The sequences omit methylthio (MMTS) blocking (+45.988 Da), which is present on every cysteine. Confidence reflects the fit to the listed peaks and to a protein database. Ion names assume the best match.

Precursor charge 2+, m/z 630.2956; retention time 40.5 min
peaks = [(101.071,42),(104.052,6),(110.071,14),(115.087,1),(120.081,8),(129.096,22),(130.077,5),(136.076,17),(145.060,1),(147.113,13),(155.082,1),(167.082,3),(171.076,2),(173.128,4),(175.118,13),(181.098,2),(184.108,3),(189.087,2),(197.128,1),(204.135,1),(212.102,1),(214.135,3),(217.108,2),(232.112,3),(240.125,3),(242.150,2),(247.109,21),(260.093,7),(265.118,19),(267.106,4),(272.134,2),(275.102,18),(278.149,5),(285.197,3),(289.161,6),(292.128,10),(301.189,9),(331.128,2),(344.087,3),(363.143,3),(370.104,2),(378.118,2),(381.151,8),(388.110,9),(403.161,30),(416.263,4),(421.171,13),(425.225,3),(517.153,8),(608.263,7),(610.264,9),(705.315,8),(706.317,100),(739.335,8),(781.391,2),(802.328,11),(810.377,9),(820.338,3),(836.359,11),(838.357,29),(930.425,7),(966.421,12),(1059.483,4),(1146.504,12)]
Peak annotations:
y1 147.113
y2 278.149
y3 425.225
y6 802.328
y7 930.425
y8 1059.483
y9 1146.504
a2 173.128
M immonium 104.052
F immonium 120.081
Peptide call: LSEKCEVFMK [strong]
Molecular formula: C54H90N12O16S3; Intensity explained: 12%; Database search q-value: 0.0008
Probable co-eluting peptide: EYQMPGGCVAR [z=2] - y1 175.118, b3 421.171, y6 608.263, y7 705.315, y8 836.359

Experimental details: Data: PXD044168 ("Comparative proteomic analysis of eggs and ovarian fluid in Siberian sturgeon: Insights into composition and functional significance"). Species: Acipenser baerii. The protease here was trypsin. Spectra were acquired on Orbitrap Exploris 480.